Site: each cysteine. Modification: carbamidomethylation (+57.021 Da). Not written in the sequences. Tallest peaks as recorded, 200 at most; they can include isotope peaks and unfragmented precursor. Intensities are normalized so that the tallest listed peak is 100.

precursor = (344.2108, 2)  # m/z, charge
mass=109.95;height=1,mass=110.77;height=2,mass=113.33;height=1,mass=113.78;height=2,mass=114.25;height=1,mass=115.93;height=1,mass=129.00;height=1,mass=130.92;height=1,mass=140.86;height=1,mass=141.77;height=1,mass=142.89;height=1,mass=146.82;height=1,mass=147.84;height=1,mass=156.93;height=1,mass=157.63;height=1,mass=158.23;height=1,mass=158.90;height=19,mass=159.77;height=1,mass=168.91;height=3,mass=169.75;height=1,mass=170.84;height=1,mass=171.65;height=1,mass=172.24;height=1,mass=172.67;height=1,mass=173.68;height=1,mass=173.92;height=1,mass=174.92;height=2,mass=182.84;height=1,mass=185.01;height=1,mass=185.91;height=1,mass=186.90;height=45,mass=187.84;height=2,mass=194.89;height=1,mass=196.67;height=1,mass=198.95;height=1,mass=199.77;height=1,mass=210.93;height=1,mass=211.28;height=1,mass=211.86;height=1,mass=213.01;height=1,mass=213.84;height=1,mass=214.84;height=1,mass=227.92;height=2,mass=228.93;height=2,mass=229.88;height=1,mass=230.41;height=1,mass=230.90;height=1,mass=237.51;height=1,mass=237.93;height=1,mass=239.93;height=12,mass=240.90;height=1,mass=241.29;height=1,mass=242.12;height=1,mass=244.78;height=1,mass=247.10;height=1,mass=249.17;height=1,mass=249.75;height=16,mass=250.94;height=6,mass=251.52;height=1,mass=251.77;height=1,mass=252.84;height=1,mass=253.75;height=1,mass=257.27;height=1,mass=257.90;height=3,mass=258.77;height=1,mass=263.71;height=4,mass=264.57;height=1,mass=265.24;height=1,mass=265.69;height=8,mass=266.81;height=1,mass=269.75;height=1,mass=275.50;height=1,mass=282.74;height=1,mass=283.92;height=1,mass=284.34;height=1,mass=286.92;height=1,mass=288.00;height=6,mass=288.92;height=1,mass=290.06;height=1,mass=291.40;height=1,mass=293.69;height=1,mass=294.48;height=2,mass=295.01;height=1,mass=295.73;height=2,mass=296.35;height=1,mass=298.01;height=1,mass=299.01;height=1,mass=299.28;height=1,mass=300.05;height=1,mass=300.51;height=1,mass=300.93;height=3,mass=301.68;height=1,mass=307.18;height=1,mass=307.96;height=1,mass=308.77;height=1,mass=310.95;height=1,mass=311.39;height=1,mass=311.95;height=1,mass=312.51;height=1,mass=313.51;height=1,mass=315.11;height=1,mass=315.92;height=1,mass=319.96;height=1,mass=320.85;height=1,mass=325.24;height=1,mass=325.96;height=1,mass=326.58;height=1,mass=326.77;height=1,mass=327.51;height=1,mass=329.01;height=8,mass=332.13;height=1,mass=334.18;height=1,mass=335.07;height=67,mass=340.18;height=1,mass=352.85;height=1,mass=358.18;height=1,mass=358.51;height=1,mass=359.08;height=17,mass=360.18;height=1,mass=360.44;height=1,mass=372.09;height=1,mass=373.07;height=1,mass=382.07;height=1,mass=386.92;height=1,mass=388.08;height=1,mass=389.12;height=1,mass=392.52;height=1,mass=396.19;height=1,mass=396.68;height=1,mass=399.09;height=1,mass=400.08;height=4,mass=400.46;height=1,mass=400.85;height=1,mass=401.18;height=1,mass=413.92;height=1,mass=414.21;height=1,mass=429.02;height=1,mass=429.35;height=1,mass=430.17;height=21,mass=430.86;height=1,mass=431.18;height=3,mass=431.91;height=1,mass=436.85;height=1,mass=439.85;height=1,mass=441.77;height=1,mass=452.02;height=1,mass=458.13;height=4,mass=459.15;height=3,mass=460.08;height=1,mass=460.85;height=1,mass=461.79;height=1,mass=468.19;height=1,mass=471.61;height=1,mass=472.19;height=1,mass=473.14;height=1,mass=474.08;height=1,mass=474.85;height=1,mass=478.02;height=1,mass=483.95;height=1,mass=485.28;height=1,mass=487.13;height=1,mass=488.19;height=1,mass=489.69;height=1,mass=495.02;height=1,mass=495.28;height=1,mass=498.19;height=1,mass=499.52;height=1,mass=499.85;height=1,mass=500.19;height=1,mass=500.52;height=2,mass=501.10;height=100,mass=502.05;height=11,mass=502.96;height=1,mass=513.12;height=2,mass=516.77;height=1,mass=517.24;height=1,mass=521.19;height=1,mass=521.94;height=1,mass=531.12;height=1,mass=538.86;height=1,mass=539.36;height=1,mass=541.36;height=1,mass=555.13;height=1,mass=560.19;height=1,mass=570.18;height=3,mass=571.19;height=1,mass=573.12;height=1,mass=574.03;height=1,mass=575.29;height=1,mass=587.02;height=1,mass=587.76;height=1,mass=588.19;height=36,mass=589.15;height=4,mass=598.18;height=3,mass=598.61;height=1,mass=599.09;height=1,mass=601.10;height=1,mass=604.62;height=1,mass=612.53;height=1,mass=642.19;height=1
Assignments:
y1: 174.92
y2: 288.00
y3: 359.08
y4: 430.17
y5: 501.10
y6: 588.19
b2: 186.90
b3: 257.90
b4: 329.01
b5: 400.08
b6: 513.12
y6-18: 570.18
b2-18: 168.91
b3-18: 239.93
a2: 158.90
parent-18^2: 335.07
y3 13C: 360.18
y5 13C: 502.05
y6-18 13C: 571.19
y6 13C: 589.15
ID: VSAAALR (confidence 0.95)
Calculated monoisotopic mass: 686.4075 Da
Error: -0.7 ppm
Matched intensity: 73%
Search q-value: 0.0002
Residues whose order the peaks leave open: none

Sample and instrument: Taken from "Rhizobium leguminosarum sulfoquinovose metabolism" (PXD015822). Species: Rhizobium cf. leguminosarum. Sample details: material: whole cell lysate; treatment: sulfoquinovose. For digestion, trypsin was used. The instrument in this experiment was LTQ Orbitrap Elite; ions were fragmented by CID. Low-resolution MS/MS; allow 0.5 m/z on fragment masses.